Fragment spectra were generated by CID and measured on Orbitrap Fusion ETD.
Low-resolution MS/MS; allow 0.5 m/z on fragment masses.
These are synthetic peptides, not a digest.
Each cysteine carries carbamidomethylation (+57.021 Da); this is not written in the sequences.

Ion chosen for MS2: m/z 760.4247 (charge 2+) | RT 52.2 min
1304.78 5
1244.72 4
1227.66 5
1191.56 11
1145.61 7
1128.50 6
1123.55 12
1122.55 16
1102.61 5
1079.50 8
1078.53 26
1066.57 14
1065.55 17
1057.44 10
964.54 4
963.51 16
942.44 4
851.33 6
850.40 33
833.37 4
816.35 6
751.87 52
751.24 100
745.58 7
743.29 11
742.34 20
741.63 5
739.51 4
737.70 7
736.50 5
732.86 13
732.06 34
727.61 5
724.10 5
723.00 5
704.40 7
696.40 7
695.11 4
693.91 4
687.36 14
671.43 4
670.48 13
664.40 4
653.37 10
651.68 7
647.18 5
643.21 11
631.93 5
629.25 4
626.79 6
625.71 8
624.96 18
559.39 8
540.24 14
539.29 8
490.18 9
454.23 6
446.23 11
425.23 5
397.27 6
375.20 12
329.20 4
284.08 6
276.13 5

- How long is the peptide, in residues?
  Peptide length = 13 residues.

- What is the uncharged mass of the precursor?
  1518.835 Da, where the mass equals 2 times (m/z − 1.00728).

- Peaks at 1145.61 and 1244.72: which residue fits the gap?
  They sit 99.11 apart, and that matches valine (V) (residue mass 99.07).

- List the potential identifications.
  {"QSLLDLYQLAVEK": "99%"}

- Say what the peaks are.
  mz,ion
276.13,y2
375.20,y3
446.23,y4
559.39,y5
687.36,y6
850.40,y7
963.51,y8
1078.53,y9
1191.56,y10
1304.78,y11
696.40,y12++
329.20,b3
670.48,b6
1145.61,b10
1244.72,b11
425.23,b4-NH3
539.29,b5-H2O
540.24,b5-NH3
816.35,b7-NH3
1057.44,b9-NH3
1128.50,b10-NH3
1227.66,b11-NH3
653.37,b6-NH3 or y11++
751.24,parent-H2O++
671.43,b6 isotope
851.33,y7 isotope
964.54,y8 isotope
1079.50,y9 isotope